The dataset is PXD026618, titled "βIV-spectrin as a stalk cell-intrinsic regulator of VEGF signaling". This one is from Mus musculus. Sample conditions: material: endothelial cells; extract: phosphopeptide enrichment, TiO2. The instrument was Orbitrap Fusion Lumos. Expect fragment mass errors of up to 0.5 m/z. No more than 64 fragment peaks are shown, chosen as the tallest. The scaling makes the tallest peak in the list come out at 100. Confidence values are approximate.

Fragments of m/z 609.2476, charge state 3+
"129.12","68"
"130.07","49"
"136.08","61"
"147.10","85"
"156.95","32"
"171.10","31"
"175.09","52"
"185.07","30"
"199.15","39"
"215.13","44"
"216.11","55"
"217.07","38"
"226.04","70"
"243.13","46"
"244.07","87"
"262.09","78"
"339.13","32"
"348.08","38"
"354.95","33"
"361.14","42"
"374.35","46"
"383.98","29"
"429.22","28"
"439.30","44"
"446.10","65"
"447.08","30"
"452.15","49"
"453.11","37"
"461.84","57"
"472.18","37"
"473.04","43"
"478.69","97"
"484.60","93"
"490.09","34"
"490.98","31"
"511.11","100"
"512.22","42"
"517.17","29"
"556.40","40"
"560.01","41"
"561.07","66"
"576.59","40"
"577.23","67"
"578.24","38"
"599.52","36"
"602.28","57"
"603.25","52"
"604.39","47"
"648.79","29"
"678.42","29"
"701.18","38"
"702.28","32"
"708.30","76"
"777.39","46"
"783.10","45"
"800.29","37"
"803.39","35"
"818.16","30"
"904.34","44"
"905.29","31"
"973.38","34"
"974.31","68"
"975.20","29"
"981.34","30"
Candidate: NEESASHS(ph)PVMSEVDK (medium); else NEESAS(ph)HSPVMSEVDK (very low); else NEES(ph)ASHSPVMSEVDK (very low)
Same sequence; the site is what is uncertain.
Taxon: Mus musculus
Observed mass: 1824.721 Da
Interpreted peaks for the leading candidate:
| m/z | ion |
|---|---|
| 129.12 | y_1-H2O |
| 147.10 | y_1 |
| 216.11 | a_2 |
| 244.07 | b_2 |
| 262.09 | y_2 |
| 361.14 | y_3 |
| 461.84 | b_8^2 |
| 490.09 | y_4 |
| 560.01 | b_10^2 |
| 576.59 | precursor-H3PO4^3 |
| 577.23 | y_5 |
| 678.42 | y_13-H3PO4^2 |
| 708.30 | y_6 |
| 904.34 | y_8 |
| 905.29 | y_8 M+1 |